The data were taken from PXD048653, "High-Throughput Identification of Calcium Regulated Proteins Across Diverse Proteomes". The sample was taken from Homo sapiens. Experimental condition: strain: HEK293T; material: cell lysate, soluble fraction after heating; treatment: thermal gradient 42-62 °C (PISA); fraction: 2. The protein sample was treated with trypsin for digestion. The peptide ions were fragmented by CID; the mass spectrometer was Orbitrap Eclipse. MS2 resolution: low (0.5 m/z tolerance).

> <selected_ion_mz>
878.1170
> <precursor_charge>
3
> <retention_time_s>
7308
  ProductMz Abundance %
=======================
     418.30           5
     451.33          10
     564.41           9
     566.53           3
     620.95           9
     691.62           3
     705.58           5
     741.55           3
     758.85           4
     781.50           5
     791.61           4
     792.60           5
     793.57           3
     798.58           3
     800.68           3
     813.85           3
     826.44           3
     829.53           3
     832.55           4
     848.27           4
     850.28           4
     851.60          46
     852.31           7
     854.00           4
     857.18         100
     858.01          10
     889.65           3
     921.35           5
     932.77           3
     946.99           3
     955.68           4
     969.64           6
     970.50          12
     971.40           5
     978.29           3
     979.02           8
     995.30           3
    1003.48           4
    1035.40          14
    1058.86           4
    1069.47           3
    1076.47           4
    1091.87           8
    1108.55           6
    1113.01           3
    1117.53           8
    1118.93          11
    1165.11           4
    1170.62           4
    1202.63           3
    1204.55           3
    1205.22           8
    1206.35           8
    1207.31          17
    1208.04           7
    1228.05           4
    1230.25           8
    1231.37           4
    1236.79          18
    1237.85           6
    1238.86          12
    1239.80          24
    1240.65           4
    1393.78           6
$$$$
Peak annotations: b1 (418.30); y1 (451.33); y2 (564.41); b7^2 (620.95); y4 (791.61); y10^2 (832.55); b13^2 (1035.40); b14^2 (1091.87); y6 (1117.53)
Rank 1: (+304.21)-LFEC(+57.02)DRDQM(+15.99)YYNLLK(+304.21), 90%
Modified residues: a TMTpro tag on the N-terminus, carbamidomethylation on C4, oxidation on M9 and a TMTpro tag on K15
Precursor error: -1.2 ppm
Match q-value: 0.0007
From protein: Leucine-rich PPR motif-containing protein, mitochondrial (LRPPRC, P42704)
Protein positions: 949-963
Protein's organism: Homo sapiens
Neutral mass: 2631.329 Da